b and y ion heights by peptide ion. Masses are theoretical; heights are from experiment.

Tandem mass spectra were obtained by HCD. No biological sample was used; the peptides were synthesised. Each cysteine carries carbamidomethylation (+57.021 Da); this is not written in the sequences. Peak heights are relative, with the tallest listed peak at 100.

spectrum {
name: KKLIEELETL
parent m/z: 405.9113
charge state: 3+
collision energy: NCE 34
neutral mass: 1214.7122
Ion m/z, Relative intensity, label
132.102, 100.0, y1+
741.451, 28.0, b6+
233.150, 26.0, y2+
129.102, 25.0, b2++
854.535, 14.0, b7+
371.229, 11.0, b6++
257.197, 10.0, b2+
370.281, 9.0, b3+
427.771, 9.0, b7++
483.365, 9.0, b4+
612.408, 9.0, b5+
983.577, 7.0, b8+
242.186, 4.0, b4++
492.292, 4.0, b8++
}

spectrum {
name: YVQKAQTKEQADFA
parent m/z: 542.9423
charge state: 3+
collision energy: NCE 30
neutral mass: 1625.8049
Ion m/z, Relative intensity, label
695.852, 100.0, b12++
237.123, 33.0, y2+
263.139, 23.0, b2+
638.338, 12.0, b11++
391.198, 11.0, b3+
682.844, 9.0, y12++
769.386, 8.0, b13++
590.330, 7.0, b5+
718.388, 7.0, b6+
732.378, 5.0, y13++
602.820, 4.0, b10++
819.436, 4.0, b7+
618.815, 3.0, y11++
909.431, 3.0, y8+
519.293, 2.0, b4+
538.790, 2.0, b9++
1108.527, 2.0, y10+
1275.669, 2.0, b11+
423.187, 1.0, y4+
}

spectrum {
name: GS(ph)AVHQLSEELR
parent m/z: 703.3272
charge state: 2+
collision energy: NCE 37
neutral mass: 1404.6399
Ion m/z, Relative intensity, label
874.463, 100.0, y7+
746.404, 85.0, y6+
506.265, 52.0, y8++
1011.522, 51.0, y8+
288.203, 45.0, y2+
633.320, 44.0, y5+
175.119, 38.0, y1+
417.246, 13.0, y3+
546.288, 9.0, y4+
1110.590, 5.0, y9+
}

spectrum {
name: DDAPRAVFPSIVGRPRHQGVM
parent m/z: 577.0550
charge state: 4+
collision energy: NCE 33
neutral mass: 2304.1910
Ion m/z, Relative intensity, label
717.393, 100.0, y13++
668.867, 51.0, y12++
725.358, 39.0, b7+
478.598, 29.0, y13+++
668.707, 26.0, y18+++
625.351, 22.0, y11++
692.386, 22.0, y19+++
872.426, 19.0, b8+
231.061, 17.0, b2+
568.809, 17.0, y10++
686.364, 13.0, b19+++
150.058, 10.0, y1+
719.387, 10.0, b20+++
790.928, 7.0, y14++
313.648, 5.0, b6++
519.275, 5.0, y9++
730.729, 4.0, y20+++
302.098, 3.0, b3+
363.182, 3.0, b7++
727.367, 3.0, y6+
527.621, 2.0, y14+++
555.252, 2.0, b5+
824.420, 2.0, y7+
436.717, 1.0, b8++
}